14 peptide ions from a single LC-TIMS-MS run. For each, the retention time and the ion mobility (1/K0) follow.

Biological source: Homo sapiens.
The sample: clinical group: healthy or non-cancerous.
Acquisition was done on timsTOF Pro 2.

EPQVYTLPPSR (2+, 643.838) RT 15.3 min; 1/K0 = 0.903
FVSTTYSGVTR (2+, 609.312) RT 12.7 min; 1/K0 = 0.850
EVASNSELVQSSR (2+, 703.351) RT 9.4 min; 1/K0 = 0.937
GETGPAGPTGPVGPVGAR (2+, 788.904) RT 13.0 min; 1/K0 = 0.967
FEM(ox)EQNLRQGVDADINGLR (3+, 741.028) RT 22.7 min; 1/K0 = 0.951
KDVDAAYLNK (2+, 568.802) RT 8.5 min; 1/K0 = 0.851
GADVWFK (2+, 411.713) RT 20.1 min; 1/K0 = 0.709
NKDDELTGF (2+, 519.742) RT 17.6 min; 1/K0 = 0.803
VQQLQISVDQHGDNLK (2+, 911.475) RT 16.3 min; 1/K0 = 1.111
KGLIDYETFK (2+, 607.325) RT 19.7 min; 1/K0 = 0.890
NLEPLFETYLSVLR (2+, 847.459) RT 41.3 min; 1/K0 = 1.038
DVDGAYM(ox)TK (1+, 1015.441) RT 7.1 min; 1/K0 = 1.323
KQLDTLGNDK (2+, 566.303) RT 6.3 min; 1/K0 = 0.841
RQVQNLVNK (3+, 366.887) RT 6.0 min; 1/K0 = 0.669